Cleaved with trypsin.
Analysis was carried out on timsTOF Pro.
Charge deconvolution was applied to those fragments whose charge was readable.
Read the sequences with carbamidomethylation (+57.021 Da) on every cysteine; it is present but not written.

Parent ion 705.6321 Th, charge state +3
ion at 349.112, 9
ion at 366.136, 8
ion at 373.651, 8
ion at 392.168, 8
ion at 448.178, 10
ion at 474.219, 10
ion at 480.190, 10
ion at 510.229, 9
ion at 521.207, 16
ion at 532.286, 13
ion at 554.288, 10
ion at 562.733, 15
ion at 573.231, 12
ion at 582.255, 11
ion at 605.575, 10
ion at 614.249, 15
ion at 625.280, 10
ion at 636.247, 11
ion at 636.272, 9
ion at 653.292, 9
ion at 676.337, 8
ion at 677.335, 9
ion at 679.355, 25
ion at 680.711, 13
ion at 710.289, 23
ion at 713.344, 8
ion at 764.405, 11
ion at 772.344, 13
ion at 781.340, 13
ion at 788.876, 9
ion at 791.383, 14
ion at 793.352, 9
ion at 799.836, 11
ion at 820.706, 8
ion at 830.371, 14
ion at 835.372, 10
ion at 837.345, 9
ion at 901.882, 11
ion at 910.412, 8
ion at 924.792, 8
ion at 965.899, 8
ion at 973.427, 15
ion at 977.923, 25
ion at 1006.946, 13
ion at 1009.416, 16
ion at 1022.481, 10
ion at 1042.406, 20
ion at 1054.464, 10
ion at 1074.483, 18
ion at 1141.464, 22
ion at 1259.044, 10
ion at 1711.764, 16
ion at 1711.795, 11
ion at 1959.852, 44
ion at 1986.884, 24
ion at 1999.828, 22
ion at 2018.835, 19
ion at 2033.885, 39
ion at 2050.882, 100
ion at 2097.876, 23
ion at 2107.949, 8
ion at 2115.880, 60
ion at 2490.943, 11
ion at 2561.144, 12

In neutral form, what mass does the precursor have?
Result 2113.874 Da; calc: (m/z − 1.00728) × 3.

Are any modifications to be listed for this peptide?
Yes. What should be reported: oxidation on M11 and oxidation on M12.

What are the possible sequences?
  PSQMEHAMETM[+15.9949]M[+15.9949]FTFHK (98%)

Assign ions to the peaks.
448.178 -> b8-NH3++; 521.207 -> b9++; 532.286 -> y4; 562.733 -> b10-H2O++; 573.231 -> b5; 636.247 -> b11-H2O++; 679.355 -> y5; 710.289 -> b6; 781.340 -> b7; 901.882 -> y14++; 965.899 -> y15++; 973.427 -> y7; 1009.416 -> y16++; 1074.483 -> y8; 1999.828 -> y16-H2O

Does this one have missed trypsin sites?
Zero.